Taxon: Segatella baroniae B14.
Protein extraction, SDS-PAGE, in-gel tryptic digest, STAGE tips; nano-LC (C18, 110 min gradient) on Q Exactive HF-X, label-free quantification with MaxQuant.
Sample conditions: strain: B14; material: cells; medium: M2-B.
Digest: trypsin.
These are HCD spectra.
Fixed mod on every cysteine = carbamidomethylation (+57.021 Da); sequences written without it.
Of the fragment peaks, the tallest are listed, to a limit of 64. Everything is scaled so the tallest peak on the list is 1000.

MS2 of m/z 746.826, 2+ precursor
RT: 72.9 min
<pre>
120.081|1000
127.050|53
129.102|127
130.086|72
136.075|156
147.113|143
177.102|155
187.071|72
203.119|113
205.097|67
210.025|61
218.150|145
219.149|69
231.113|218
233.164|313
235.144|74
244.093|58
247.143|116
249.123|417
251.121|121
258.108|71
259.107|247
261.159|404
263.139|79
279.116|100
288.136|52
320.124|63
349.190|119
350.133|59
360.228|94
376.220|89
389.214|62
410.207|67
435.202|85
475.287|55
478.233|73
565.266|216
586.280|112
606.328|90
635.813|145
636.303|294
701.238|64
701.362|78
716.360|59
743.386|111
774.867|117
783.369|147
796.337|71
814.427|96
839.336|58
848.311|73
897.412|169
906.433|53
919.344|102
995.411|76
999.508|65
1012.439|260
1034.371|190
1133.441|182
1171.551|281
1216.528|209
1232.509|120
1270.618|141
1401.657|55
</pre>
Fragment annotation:
m/z 147.113: y1 +K
m/z 218.150: y2 +A
m/z 349.190: y3 +M
m/z 478.233: y4 +E
m/z 565.266: y5 +S
m/z 636.303: y6 +A
m/z 783.369: y7 +F
m/z 897.412: y8 +N
m/z 1012.439: y9 +D
m/z 1216.528: y11 +GF
m/z 129.102: y1-H2O
m/z 130.086: y1-NH3
m/z 995.411: y9-NH3
m/z 259.107: b2-H2O
m/z 839.336: b7-H2O
m/z 249.123: a2
m/z 177.102: internal FG-CO
m/z 205.097: internal FG
m/z 320.124: internal GFD
m/z 120.081: imm(F)
Top hit: EFGFDNFASEMAK [99%]
Modifications: none | Theoretical neutral mass: 1491.6340 Da | Explained intensity: 46% | Bond coverage: 10 of 12 | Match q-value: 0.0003 | Source protein: NADH dehydrogenase I, d subunit (nuoCD, D8DWN9) | Species: Segatella baroniae | Order not shown by the fragments: E1-F2, G3-F4
Likely also present: GDAGEYVFMVGDNAAHMVGTAK, 3+, precursor 747.34. Ions: b3 244.093, y4 376.220, y5 475.287, y6 606.328, y7 743.386, y8 814.427, y10 999.508, y12 1171.551, y13 1270.618, y14 1401.657